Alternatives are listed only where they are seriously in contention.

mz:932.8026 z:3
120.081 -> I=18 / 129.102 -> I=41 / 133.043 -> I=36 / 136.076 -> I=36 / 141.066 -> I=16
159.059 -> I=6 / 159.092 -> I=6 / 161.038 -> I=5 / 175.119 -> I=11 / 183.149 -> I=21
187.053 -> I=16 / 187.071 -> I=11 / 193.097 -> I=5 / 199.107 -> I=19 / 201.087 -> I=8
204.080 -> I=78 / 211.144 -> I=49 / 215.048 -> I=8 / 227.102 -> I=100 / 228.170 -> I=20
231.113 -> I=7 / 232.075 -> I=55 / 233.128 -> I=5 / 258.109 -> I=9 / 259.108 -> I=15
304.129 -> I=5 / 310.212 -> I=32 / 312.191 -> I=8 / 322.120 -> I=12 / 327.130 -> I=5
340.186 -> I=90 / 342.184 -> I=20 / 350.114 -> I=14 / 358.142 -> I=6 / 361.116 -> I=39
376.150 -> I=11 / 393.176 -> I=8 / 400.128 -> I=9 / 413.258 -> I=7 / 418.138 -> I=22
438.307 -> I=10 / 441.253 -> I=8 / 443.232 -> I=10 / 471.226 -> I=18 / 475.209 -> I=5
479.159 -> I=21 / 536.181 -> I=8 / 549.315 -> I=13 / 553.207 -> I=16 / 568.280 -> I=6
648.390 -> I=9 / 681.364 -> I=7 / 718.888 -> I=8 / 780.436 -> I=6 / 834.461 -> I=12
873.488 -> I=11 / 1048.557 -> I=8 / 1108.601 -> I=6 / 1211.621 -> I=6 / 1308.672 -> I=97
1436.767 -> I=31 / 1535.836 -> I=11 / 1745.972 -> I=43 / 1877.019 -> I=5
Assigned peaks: 175.119 is y1, 549.315 is y5, 834.461 is y7, 1048.557 is y9, 1211.621 is y10, 1308.672 is y11, 1436.767 is y12, 718.888 is y12++, 1535.836 is y13, 1745.972 is y15, 873.488 is y15++, 1877.019 is y16, 1108.601 is y19++, 232.075 is b2, 361.116 is b3, 418.138 is b4, 400.128 is b4-H2O, 133.043 is a1, 204.080 is a2, 183.149 is int(PL-CO), 187.071 is int(EG), 199.107 is int(PE-CO), 201.087 is int(AE), 211.144 is int(PL), 227.102 is int(PE), 228.170 is int(VK), 258.109 is int(AEG), 310.212 is int(PLV), 340.186 is int(PEI), 342.184 is int(IMP), 376.150 is int(PYD), 438.307 is int(PLVK), 441.253 is int(MPLV), 471.226 is int(PEIM), 568.280 is int(PEIMP), 681.364 is int(PEIMPL), 120.081 is imm. F, 136.076 is imm. Y, 159.092 is imm. W
Rank 1: C(cam)AEGYPEIMPLVKPYDVWVGGLFR, probability 0.99
Molecular formula: C131H194N30O34S2
Share of listed intensity explained: 79%
Source protein: DUF4198 domain-containing protein (TDE_2058, Q73L08)
Protein positions: 154-177
Observed mass: 2795.386 Da

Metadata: This one is from Treponema denticola ATCC 35405. The sample: strain: ATCC 35405. Proteins were subjected to digestion with trypsin. Acquired on Q Exactive.